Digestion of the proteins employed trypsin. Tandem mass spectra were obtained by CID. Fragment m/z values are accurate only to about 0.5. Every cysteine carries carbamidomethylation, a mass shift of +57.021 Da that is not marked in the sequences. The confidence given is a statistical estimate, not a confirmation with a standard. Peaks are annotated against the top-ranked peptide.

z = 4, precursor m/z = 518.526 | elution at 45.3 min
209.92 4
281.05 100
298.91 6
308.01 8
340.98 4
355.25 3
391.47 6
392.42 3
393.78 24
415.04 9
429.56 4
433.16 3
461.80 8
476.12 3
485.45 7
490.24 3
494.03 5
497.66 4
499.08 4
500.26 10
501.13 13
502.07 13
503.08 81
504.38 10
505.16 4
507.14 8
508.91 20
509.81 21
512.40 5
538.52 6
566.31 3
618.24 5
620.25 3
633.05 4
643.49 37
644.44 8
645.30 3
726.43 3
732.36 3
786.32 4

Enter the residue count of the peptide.
The peptide has 21 residues.

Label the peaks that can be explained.
490.24,y4
281.05,y5++ +A
618.24,y6 +G
461.80,b14+++
504.38,b16+++ +AG
393.78,b8++ or y8++
643.49,y13++ or b13++

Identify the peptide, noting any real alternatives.
AAALNHHAAAFPLPAGADLSR
Confidence: near certain, 99%